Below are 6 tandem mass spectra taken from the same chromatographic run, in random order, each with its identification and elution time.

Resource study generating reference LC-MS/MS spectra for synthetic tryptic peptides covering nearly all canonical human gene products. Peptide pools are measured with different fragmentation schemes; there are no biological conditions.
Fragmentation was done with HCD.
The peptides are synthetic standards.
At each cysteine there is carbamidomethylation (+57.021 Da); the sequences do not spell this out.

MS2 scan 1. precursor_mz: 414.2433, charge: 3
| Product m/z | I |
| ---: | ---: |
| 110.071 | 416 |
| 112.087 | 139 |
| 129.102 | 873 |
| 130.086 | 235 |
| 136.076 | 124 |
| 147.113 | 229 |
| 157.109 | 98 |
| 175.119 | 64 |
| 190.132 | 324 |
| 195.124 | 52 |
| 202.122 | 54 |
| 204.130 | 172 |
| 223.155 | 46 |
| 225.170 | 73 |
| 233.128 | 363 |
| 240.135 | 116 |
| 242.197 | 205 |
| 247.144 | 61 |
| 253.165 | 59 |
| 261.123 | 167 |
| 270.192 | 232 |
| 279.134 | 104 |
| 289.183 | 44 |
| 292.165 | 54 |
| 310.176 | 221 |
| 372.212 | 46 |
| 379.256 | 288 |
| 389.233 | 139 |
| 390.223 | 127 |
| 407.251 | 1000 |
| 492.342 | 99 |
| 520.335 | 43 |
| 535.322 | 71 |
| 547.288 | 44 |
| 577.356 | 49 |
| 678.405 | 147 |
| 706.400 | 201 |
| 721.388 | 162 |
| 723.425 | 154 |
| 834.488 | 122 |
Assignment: RIHIGEKPYK (prob. 0.99)
Labelled peaks:
immonium H: 110.071
immonium R-NH3: 112.087
y1-H2O: 129.102
y1-NH3: 130.086
immonium Y: 136.076
y1: 147.113
b3-H2O++: 195.124
b3++: 204.130
internal PY-CO: 233.128
a2: 242.197
b2-NH3: 253.165
internal PY: 261.123
b2: 270.192
b5++: 289.183
y2-H2O: 292.165
y2: 310.176
a3: 379.256
b3-NH3: 390.223
b3: 407.251
a4: 492.342
b4: 520.335
y4: 535.322
b5: 577.356
a6: 678.405
b6: 706.400
y6: 721.388
b7: 834.488
Elution time: 15.3 minutes

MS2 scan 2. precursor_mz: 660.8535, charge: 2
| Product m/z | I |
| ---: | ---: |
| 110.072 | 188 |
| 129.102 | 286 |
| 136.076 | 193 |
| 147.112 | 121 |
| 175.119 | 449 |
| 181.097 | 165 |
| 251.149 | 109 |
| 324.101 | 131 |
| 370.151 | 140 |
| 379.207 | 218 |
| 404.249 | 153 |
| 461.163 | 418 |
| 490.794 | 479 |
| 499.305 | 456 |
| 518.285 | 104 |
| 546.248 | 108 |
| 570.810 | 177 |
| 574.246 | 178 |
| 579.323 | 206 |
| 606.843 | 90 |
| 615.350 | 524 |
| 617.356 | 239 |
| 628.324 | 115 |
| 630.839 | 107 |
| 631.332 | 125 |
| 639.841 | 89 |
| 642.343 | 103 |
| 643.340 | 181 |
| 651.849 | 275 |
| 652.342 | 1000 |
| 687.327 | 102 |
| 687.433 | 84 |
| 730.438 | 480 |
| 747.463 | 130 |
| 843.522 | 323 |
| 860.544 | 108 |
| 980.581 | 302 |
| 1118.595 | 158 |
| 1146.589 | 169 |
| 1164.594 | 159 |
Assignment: YCHLLVRGFR (prob. 0.99)
Labelled peaks:
immonium H: 110.072
immonium Y: 136.076
y1: 175.119
internal HL: 251.149
b2: 324.101
y3: 379.207
b3: 461.163
y8-NH3++: 490.794
y8++: 499.305
y4-NH3: 518.285
a4: 546.248
y9-NH3++: 570.810
b4: 574.246
y9++: 579.323
y5-NH3: 617.356
prec-H2O++: 651.849
prec-NH3++: 652.342
b5: 687.327
y6-NH3: 730.438
y6: 747.463
y7-NH3: 843.522
y7: 860.544
y8-NH3: 980.581
a9: 1118.595
b9: 1146.589
Elution time: 28.3 minutes

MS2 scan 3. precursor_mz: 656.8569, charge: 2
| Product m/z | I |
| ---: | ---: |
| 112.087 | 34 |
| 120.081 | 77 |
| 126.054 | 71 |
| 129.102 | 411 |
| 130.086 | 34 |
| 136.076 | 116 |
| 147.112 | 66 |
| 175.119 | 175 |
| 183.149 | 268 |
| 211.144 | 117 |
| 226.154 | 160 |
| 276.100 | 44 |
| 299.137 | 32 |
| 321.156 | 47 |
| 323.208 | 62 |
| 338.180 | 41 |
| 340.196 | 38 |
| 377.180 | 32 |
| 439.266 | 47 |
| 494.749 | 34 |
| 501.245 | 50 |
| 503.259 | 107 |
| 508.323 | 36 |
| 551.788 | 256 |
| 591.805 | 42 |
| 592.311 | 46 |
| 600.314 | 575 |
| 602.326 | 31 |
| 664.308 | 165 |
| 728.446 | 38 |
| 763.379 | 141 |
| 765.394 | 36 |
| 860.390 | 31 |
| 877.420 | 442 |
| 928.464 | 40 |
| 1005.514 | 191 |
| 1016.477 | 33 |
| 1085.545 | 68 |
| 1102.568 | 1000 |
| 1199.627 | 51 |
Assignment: LPPKNVYYYR (prob. 0.99)
Labelled peaks:
immonium R-NH3: 112.087
immonium Y: 136.076
y1: 175.119
a2: 183.149
b2: 211.144
internal PK: 226.154
y2-NH3: 321.156
internal PPK: 323.208
y2: 338.180
internal PKN: 340.196
internal NVY: 377.180
internal PKNV: 439.266
y7-NH3++: 494.749
y3: 501.245
y7++: 503.259
y8++: 551.788
y9-NH3++: 591.805
y9-NH3++ isotope: 592.311
y9++: 600.314
internal PKNVY: 602.326
y4: 664.308
y5: 763.379
internal PKNVYY: 765.394
y6-NH3: 860.390
y6: 877.420
y7: 1005.514
y8-NH3: 1085.545
y8: 1102.568
y9: 1199.627
Elution time: 25.6 minutes

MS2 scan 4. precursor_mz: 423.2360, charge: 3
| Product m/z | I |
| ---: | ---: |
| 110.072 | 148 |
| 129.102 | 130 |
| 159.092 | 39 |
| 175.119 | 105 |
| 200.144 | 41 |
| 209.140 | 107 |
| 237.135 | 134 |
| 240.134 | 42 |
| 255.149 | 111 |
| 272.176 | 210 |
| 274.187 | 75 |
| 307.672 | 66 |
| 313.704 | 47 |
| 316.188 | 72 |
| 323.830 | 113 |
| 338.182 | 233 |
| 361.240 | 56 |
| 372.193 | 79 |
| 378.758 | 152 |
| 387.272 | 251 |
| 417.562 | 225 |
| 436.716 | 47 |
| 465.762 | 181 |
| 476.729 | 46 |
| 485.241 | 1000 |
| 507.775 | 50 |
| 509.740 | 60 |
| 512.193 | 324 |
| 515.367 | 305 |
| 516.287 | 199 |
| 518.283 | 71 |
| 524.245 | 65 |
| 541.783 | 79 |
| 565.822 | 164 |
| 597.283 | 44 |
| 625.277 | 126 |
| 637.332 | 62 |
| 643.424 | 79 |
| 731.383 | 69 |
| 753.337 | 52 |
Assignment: HVCDLQKLVR (prob. 0.99)
Labelled peaks:
immonium H: 110.072
y1: 175.119
a2: 209.140
b2: 237.135
y2: 274.187
y5-NH3++: 313.704
y6++: 378.758
y3: 387.272
prec-NH3+++: 417.562
y8-NH3++: 507.775
b4: 512.193
y4: 515.367
y8++: 516.287
y9++: 565.822
a5: 597.283
b5: 625.277
y5: 643.424
b6: 753.337
Elution time: 25.9 minutes

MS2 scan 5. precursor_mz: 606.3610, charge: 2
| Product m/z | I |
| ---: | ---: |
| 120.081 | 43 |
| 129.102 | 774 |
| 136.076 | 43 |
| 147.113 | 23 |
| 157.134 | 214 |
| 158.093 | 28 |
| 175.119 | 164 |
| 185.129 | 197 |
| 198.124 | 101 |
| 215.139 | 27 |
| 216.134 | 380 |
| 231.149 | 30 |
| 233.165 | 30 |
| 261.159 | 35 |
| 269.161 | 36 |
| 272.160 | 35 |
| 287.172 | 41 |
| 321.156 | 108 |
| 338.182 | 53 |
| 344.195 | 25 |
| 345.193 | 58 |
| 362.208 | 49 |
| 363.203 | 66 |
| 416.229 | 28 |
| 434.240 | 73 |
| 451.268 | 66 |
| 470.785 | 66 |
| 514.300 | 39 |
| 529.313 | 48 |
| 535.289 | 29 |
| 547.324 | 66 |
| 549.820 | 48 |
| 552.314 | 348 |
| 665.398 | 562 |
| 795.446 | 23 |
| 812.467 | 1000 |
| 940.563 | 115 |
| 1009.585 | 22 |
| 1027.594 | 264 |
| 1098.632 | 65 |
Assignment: LASKFITLYR (prob. 0.99)
Labelled peaks:
immonium F: 120.081
immonium Y: 136.076
a2: 157.134
y1-NH3: 158.093
y1: 175.119
b2: 185.129
internal SK-H2O: 198.124
internal IT: 215.139
internal SK: 216.134
internal FI-CO: 233.165
internal FI: 261.159
internal ASK-H2O: 269.161
b3: 272.160
internal ASK: 287.172
y2-NH3: 321.156
y2: 338.182
internal FIT-H2O: 344.195
internal SKF-H2O: 345.193
internal FIT: 362.208
internal SKF: 363.203
y3-NH3: 434.240
y3: 451.268
y7++: 470.785
y8++: 514.300
b5-H2O: 529.313
y4-NH3: 535.289
b5: 547.324
y9++: 549.820
y4: 552.314
y5: 665.398
y6-NH3: 795.446
y6: 812.467
y7: 940.563
y8-H2O: 1009.585
y8: 1027.594
y9: 1098.632
Elution time: 35.4 minutes

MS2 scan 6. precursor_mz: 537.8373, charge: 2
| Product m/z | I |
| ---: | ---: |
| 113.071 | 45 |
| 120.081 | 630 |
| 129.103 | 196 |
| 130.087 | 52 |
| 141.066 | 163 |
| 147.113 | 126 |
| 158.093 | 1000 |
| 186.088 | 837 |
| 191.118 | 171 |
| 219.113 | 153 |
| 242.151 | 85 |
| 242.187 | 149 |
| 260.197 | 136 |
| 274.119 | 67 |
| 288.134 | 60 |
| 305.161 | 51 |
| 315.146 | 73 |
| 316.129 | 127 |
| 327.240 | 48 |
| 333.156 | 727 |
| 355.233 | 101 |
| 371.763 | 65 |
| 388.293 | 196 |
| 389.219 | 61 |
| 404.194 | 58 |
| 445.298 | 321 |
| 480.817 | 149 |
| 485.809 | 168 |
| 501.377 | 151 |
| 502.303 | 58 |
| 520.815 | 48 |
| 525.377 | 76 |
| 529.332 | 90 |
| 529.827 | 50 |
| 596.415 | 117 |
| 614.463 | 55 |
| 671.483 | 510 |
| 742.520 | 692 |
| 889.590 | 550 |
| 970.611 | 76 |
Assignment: NAFAGLLKLK (prob. 0.99)
Labelled peaks:
immonium F: 120.081
y1-H2O: 129.103
y1-NH3: 130.087
y1: 147.113
a2: 158.093
b2: 186.088
internal AF-CO: 191.118
internal AF: 219.113
internal AGL: 242.151
y2-H2O: 242.187
y2: 260.197
a3: 305.161
b3-H2O: 315.146
b3-NH3: 316.129
b3: 333.156
internal AGLL: 355.233
y7++: 371.763
y3: 388.293
internal FAGL: 389.219
b4: 404.194
y8++: 445.298
y9++: 480.817
y4: 501.377
y5: 614.463
y6: 671.483
y7: 742.520
y8: 889.590
Elution time: 42.1 minutes